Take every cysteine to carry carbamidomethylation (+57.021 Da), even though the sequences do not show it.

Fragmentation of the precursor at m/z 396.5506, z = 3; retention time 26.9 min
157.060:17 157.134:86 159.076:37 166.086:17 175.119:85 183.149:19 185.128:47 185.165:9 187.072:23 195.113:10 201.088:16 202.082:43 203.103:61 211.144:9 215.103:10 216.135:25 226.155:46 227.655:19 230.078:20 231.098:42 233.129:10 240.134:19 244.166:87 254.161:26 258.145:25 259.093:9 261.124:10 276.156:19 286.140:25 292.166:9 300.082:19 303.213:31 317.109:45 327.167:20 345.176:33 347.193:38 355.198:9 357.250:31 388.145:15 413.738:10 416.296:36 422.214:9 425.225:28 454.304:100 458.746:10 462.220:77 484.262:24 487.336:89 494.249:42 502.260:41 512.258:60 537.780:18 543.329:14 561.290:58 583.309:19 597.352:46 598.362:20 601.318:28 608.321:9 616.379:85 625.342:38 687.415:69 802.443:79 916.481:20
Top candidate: LASNDAEAIKR 99%
PTMs: none | Error: -0.5 ppm | Share of listed intensity explained: 40% | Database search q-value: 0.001 | Residues whose order the peaks leave open: none
Peak assignments: [(487.336, "y4"), (244.166, "a3"), (157.134, "a2"), (175.119, "y1"), (616.379, "y5"), (802.443, "y7"), (687.415, "y6"), (185.128, "b2"), (317.109, "internal SND"), (502.260, "y9^2+"), (416.296, "y3"), (303.213, "y2"), (916.481, "y8"), (598.362, "y5-18"), (537.780, "y10^2+"), (388.145, "internal ASND"), (458.746, "y8^2+")]

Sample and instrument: The protein sample was treated with trypsin for digestion. The instrument used was Q Exactive.